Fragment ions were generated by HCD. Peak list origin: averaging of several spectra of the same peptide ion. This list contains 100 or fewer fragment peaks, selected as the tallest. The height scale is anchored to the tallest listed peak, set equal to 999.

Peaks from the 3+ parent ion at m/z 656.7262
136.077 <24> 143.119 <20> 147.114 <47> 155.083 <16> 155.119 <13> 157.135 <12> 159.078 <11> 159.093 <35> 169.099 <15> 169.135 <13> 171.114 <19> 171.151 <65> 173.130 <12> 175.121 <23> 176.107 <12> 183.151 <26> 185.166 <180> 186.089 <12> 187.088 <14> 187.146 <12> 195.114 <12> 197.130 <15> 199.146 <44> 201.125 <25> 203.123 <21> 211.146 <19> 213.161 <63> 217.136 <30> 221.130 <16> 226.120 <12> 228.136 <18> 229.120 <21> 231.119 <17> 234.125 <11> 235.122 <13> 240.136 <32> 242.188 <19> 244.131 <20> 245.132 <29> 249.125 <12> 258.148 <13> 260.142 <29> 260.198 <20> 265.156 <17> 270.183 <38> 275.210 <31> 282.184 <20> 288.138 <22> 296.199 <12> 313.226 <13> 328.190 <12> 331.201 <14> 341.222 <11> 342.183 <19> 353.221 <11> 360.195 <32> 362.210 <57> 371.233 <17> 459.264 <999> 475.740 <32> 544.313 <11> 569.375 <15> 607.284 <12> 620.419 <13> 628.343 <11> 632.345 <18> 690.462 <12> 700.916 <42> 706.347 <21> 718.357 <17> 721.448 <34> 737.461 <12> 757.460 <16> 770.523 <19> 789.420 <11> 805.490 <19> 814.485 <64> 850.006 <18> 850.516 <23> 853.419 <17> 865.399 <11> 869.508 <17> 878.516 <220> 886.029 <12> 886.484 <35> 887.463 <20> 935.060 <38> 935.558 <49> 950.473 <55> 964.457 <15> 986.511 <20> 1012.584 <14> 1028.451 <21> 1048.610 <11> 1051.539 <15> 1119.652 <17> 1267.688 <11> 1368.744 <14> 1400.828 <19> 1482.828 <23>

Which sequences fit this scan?
VLGAWSDLTRVPLATLKK (high); alternatively VLGAWSDLTRIPLASLKK (very low)

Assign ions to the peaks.
147.11 [y(1)], 159.09 [imm. W], 185.17 [a(2)], 213.16 [b(2)], 242.19 [a(3)], 270.18 [b(3)], 275.21 [y(2)], 282.18 [internal PLA], 313.23 [a(4)], 341.22 [b(4)], 620.42 [y(11)++], 721.45 [y(13)++], 770.52 [y(7)], 805.49 [y(14)-H2O++], 814.49 [y(14)++], 850.01 [y(15)++], 850.52 [y(15)++ 13C], 869.51 [y(16)-H2O++], 878.52 [y(16)++], 935.06 [y(17)++], 935.56 [y(17)++ 13C]

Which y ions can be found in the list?
y1, y2, y7, y11, y13, y14, y15, y16 and y17.

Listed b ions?
b2, b3 and b4.

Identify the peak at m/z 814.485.
The annotation at m/z 814.485 is y(14)++, which stands for the last 14 residues (WSDLTRVPLATLKK), charge 2+.